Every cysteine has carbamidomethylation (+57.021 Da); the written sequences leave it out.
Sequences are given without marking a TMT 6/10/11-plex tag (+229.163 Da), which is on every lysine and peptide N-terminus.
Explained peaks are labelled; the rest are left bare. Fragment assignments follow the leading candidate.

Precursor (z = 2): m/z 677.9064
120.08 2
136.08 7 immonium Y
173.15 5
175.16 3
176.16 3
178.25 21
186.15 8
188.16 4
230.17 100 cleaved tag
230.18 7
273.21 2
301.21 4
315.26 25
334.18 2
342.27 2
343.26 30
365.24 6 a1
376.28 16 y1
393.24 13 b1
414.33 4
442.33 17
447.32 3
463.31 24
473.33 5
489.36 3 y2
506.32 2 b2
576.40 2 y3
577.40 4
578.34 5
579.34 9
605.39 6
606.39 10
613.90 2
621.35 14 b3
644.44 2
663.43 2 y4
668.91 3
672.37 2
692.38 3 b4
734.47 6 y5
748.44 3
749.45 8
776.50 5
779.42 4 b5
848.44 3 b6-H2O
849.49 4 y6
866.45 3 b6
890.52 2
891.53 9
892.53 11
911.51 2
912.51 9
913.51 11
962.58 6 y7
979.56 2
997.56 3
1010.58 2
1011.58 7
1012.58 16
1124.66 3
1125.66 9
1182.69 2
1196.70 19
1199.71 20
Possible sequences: {"YIDASSLK": 0.99}
Mods: only the fixed ones
Elemental formula: C56[13C]8H105N11[15N]2O18
Error: +5.4 ppm
Species: Desulfitobacterium hafniense
Precursor neutral mass: 1353.798 Da

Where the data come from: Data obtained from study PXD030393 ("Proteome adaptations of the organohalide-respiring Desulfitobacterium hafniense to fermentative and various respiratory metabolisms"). organism=Desulfitobacterium hafniense DCB-2. Recorded for this sample: strain: DCB-2; material: cells; extract: OFF-Gel peptide fraction; fraction: 06. Proteins were cut into peptides with trypsin. Mass spectrometer: Orbitrap Fusion Lumos. Fragmentation method: HCD.